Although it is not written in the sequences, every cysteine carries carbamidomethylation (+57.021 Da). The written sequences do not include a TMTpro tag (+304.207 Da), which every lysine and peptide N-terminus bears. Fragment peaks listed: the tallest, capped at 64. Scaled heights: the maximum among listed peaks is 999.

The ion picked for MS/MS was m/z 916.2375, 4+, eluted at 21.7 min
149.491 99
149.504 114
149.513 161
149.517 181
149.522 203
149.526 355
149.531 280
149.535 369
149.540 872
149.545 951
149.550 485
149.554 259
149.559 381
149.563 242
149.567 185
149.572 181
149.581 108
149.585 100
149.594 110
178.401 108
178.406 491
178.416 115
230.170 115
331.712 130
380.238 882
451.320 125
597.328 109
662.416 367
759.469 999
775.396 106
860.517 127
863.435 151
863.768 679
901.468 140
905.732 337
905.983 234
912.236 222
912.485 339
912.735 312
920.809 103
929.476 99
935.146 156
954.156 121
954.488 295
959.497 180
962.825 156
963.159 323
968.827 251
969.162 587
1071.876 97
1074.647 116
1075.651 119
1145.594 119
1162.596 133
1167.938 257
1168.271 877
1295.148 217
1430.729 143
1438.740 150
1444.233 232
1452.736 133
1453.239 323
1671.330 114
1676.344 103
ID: SSETSGIARPEEGRPVVSGTGNDITTPPNK (about even, 60%); none of these (about even, 40%)
Annotation:
451.32 y1 +K
662.42 y3 +PN
331.71 y3²⁺
759.47 y4 +P
380.24 y4²⁺
860.52 y5 +T
1074.65 y7 +IT
597.33 b9²⁺
863.44 b23³⁺
1075.65 y7 M+1

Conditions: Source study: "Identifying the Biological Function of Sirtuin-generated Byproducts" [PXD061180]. The sample was taken from Homo sapiens. Recorded for this sample: strain: HCT116; material: cell lysate; extract: soluble fraction after 48-58 °C heat gradient; multiplexed treatments: water control, O-acetyl-ADP-ribose, ADP-ribose, nicotinamide, NAD, AMP (1 mM each). Digestion was done with trypsin. The instrument in this experiment was Orbitrap Fusion Lumos; ions were fragmented by HCD.